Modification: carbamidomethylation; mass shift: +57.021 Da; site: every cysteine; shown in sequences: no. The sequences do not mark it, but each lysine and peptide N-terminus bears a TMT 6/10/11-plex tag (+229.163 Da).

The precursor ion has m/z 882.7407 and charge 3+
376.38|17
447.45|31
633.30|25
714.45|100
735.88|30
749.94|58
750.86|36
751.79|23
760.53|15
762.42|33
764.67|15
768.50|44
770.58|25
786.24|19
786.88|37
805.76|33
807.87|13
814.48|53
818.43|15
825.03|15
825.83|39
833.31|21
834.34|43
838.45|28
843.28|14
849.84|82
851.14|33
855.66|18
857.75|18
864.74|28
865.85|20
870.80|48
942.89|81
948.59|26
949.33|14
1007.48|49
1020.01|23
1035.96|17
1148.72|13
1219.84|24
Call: EGESEAEEAHEAEAADEGEAK
Est. probability: 98%
Mods: only the fixed ones
Calculated monoisotopic mass: 2645.1982 Da
Precursor mass error: +0.8 ppm
Cleavages seen: 9 of 20
Residues whose order the peaks leave open: E1-E11, A15-D16
Fragment annotation:
- 714.45: b11^2
- 849.84: b14^2
- 942.89: b16^2
- 749.94: b12^2
- 814.48: b13^2
- 1007.48: b17^2
- 762.42: y5
- 447.45: y2
- 948.59: y7
- 633.30: y4
- 1219.84: y10
- 1035.96: b18^2
- 376.38: y1
- 1148.72: y9

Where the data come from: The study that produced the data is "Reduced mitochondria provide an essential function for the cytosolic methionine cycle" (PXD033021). Sample origin: Paratrimastix pyriformis. The sample: material: cells; tmt channels: differential centrifugation subcellular fractions (LOPIT). Digested with trypsin. Precursors were fragmented using CID; instrument: Orbitrap Fusion. Fragment tolerance: 0.5 m/z.